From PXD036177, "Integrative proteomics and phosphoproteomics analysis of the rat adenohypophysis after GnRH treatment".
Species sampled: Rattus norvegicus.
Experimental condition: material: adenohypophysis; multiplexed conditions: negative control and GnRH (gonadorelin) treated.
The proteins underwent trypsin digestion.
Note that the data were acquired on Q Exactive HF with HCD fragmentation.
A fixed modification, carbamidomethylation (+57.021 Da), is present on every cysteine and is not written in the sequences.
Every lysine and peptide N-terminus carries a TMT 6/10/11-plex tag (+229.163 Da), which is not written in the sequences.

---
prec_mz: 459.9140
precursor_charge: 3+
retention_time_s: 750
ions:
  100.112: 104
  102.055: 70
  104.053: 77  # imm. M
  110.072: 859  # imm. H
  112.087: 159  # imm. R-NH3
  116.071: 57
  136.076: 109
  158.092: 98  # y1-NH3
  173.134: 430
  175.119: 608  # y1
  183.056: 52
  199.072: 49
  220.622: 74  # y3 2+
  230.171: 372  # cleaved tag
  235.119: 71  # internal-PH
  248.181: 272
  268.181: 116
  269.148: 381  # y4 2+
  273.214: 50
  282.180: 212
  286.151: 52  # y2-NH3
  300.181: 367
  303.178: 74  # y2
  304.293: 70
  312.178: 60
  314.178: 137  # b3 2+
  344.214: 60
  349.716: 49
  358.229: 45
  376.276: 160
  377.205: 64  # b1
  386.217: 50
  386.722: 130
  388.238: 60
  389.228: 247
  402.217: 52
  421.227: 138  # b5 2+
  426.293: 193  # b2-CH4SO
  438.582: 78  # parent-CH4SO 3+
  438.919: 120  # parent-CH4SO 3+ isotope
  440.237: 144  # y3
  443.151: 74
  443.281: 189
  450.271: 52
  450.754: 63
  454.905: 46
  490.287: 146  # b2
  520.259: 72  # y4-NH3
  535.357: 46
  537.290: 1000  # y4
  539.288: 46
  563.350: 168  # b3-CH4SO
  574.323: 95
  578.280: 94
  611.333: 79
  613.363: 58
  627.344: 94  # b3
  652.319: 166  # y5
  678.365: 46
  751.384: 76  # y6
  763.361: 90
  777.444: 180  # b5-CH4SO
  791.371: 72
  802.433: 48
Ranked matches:
* M[+15.9949]LHVDPHQR	99%
Mass error: +1.1 ppm
Intensity explained: 59%
Bonds covered: 8 of 8
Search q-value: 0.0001
Order not shown by the fragments: none